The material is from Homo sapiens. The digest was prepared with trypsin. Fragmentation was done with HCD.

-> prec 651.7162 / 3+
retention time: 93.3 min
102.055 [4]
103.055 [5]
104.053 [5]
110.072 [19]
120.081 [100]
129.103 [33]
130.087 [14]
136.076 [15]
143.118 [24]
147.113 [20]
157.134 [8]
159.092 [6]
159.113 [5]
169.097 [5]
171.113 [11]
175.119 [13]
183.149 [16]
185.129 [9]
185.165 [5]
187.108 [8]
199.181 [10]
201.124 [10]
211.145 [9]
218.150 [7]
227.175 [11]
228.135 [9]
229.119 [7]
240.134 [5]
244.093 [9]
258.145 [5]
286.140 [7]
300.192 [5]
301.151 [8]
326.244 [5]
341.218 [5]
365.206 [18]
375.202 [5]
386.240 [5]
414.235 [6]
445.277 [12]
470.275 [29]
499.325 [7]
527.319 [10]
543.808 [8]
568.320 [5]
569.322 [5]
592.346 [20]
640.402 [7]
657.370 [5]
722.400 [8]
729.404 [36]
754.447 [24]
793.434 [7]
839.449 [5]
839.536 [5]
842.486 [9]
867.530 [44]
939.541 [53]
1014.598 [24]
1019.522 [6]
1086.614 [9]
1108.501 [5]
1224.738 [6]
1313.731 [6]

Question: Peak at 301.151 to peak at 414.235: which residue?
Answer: gap=113.084; residue=leucine or isoleucine (L/I); residue mass=113.084

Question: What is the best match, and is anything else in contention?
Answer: KGDIILGGLFPIHFGVAAK - very strong, 99%

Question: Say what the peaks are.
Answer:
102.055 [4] ?
103.055 [5] ?
104.053 [5] ?
110.072 [19] imm(H)
120.081 [100] imm(F)
129.103 [33] y1-H2O
130.087 [14] y1-NH3
136.076 [15] ?
143.118 [24] internal-LG-CO
147.113 [20] y1
157.134 [8] ?
159.092 [6] ?
159.113 [5] ?
169.097 [5] b2-NH3
171.113 [11] internal-LG
175.119 [13] ?
183.149 [16] internal-PI-CO
185.129 [9] ?
185.165 [5] ?
187.108 [8] ?
199.181 [10] internal-II-CO
201.124 [10] y2-NH3
211.145 [9] internal-PI
218.150 [7] y2
227.175 [11] internal-II
228.135 [9] internal-LGG
229.119 [7] internal-DI
240.134 [5] ?
244.093 [9] ?
258.145 [5] ?
286.140 [7] internal-GDI
300.192 [5] ?
301.151 [8] b3
326.244 [5] ?
341.218 [5] internal-ILGG
365.206 [18] y7^2
375.202 [5] internal-GGLF
386.240 [5] a4
414.235 [6] b4
445.277 [12] y5
470.275 [29] y9^2
499.325 [7] a5
527.319 [10] b5
543.808 [8] y10^2
568.320 [5] ?
569.322 [5] ?
592.346 [20] y6
640.402 [7] b6
657.370 [5] y13^2
722.400 [8] ?
729.404 [36] y7
754.447 [24] b8
793.434 [7] ?
839.449 [5] ?
839.536 [5] a9
842.486 [9] y8
867.530 [44] b9
939.541 [53] y9
1014.598 [24] b10
1019.522 [6] ?
1086.614 [9] y10
1108.501 [5] ?
1224.738 [6] b12
1313.731 [6] y13

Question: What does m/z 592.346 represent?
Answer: The signal at m/z 592.346 corresponds to y6, namely the last 6 residues (FGVAAK), charge 1+.